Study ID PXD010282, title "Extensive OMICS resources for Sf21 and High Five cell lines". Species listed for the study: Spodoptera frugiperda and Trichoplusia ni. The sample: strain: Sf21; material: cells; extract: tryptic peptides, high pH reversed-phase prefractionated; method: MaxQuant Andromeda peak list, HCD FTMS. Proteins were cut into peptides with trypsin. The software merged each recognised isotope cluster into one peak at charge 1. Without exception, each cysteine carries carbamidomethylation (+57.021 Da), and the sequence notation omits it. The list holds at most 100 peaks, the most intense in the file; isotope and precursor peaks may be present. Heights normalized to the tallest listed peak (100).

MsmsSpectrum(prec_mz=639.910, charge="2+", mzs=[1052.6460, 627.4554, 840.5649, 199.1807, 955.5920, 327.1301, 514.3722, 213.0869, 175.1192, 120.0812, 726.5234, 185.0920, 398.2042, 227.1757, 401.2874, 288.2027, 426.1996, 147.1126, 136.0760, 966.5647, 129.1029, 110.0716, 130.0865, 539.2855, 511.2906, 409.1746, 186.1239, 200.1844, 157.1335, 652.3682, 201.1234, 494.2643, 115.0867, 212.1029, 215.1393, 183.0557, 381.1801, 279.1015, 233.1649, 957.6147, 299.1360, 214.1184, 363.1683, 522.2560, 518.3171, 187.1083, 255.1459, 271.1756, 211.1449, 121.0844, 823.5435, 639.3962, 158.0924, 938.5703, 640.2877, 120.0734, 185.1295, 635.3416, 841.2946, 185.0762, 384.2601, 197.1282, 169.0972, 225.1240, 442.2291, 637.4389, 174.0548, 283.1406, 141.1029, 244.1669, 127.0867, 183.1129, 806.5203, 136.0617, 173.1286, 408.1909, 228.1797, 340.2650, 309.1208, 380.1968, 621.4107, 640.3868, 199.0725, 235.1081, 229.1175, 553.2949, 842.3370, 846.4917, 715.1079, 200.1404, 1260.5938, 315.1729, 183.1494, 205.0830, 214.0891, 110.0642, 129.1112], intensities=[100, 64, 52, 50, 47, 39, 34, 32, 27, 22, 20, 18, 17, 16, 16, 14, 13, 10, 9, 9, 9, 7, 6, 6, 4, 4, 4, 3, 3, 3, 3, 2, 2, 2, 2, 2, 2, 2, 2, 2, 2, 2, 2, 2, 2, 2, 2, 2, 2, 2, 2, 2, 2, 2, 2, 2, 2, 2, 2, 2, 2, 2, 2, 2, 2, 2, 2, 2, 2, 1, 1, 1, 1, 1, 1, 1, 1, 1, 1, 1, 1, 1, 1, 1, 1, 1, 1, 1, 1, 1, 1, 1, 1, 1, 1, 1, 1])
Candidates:
  LLPDNVLLLIR (prob. 0.55)
  LIPDNVLLLIR (prob. 0.45)
Leucine and isoleucine cannot be told apart here.
Peak assignments (best match): 175.12 (y1) | 288.20 (y2) | 401.29 (y3) | 514.37 (y4) | 627.46 (y5) | 726.52 (y6) | 840.56 (y7) | 955.59 (y8) | 1052.65 (y9) | 227.18 (b2) | 553.29 (b5) | 652.37 (b6) | 158.09 (y1-NH3) | 271.18 (y2-NH3) | 384.26 (y3-NH3) | 823.54 (y7-NH3) | 938.57 (y8-NH3) | 518.32 (y9-NH3++) | 635.34 (b6-NH3) | 199.18 (a2) | 183.15 (LP-CO internal) | 185.09 (PD-CO internal) | 186.12 (NV-CO internal) | 211.14 (LP internal) | 213.09 (PD internal) | 214.12 (NV internal) | 327.13 (PDN internal) | 426.20 (PDNV internal) | 442.23 (DNVL internal) | 539.29 (PDNVL internal) | 200.18 (a2 13C) | 214.09 (PD internal 13C) | 228.18 (b2 13C)